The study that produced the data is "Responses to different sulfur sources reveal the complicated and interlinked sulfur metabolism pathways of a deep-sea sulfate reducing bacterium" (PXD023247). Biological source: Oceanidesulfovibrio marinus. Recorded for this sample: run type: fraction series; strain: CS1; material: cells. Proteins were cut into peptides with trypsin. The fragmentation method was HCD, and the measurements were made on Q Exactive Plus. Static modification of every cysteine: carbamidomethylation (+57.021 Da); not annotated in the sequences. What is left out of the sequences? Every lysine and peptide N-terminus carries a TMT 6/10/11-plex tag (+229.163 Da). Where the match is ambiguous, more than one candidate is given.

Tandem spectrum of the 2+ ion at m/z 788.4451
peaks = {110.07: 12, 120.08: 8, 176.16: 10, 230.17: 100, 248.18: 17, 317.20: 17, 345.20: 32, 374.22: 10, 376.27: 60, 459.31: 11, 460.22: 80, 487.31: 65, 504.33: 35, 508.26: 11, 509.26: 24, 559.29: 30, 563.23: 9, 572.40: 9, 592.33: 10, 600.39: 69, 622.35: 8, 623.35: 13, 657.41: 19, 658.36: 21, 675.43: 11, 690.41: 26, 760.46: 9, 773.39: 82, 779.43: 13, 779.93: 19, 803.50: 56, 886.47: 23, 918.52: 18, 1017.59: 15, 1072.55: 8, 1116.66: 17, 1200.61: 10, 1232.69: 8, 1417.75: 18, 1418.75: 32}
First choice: DDVVDLWQK
Probability: 99%
Close rivals: none close
Formula: C66[13C]8H116N14[15N]2O21
Precursor mass error: +2.9 ppm
Cleavages seen: 8 of 8
Residues whose order the peaks leave open: none
Explained peaks: 230.17: tag ion | 317.20: a1 | 345.20: b1 | 376.27: y1 | 460.22: b2 | 487.31: y2-NH3 | 504.33: y2 | 559.29: b3 | 658.36: b4 | 690.41: y3 | 773.39: b5 | 779.43: p-H2O 2+ | 779.93: p-NH3 2+ | 803.50: y4 | 886.47: b6 | 918.52: y5 | 1017.59: y6 | 1072.55: b7 | 1116.66: y7 | 1200.61: b8